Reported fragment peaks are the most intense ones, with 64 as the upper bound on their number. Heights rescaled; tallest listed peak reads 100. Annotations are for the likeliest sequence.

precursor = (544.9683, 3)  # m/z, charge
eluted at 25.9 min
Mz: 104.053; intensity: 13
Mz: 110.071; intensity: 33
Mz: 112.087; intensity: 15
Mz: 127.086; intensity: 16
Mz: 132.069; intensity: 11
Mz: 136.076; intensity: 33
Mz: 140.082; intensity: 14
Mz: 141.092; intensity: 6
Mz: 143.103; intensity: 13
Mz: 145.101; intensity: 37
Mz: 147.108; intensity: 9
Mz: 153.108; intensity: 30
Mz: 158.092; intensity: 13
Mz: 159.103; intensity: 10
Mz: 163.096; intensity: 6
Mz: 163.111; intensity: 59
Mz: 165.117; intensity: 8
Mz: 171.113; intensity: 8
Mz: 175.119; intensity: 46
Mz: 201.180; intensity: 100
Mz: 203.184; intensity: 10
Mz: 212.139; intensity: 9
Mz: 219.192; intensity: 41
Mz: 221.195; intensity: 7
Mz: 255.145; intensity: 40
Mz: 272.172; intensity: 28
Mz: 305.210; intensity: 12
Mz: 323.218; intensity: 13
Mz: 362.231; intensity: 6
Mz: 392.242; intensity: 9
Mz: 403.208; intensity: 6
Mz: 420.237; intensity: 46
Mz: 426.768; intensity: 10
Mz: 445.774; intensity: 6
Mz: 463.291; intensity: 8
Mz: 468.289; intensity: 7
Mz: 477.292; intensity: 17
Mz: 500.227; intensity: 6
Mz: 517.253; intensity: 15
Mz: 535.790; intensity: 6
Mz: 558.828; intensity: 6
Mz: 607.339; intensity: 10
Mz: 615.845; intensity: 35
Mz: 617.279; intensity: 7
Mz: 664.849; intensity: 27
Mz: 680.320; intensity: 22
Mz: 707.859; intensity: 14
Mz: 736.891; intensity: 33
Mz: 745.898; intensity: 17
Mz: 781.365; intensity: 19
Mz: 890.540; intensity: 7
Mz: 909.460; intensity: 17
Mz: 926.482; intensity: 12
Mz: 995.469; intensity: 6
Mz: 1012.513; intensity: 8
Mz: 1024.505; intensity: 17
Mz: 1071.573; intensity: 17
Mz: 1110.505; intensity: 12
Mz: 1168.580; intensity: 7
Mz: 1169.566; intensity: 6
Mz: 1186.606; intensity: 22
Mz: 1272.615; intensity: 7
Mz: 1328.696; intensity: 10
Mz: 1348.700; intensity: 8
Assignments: 175.12: y1 +R, 272.17: y2 +P, 680.32: y5 +FNM[Oxidation], 781.37: y6 +T, 607.34: y7++ +K[iTRAQ8plex], 420.24: b1 +[iTRAQ8plex]-D, 426.77: b2++ +K[iTRAQ8plex], 477.29: b3++ +T, 158.09: y1-NH3, 255.15: y2-NH3, 468.29: b3-H2O++, 392.24: a1, 104.05: imm M, 112.09: imm R-NH3, 305.21: intact tag
Peptide: [iTRAQ8plex]-DK[iTRAQ8plex]TFNM[Oxidation]PR (very high, 98%)
Modifications: an iTRAQ 8-plex tag on the N-terminus, an iTRAQ 8-plex tag on K2 and oxidation on M6; Chemical formula: C57[13C]14H117N19[15N]2O20S; Calculated monoisotopic mass: 1631.8915 Da; Mass error: -5.1 ppm; Matched intensity: 27%; Cleavages seen: 5 of 7; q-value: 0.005; Protein: GB1/RHD3-type G domain-containing protein (LOC102170144, A0A452FG86); Protein's organism: Capra hircus; Order not fixed by the main ion series: F4-M6

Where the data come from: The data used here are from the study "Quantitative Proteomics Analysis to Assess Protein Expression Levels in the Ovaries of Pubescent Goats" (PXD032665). Organism of origin: Capra hircus. Sample details: strain: Anhui white goat; material: ovary; itraq mix: prepubertal and pubertal ovaries. The sample was digested using trypsin. The instrument used was Q Exactive HF.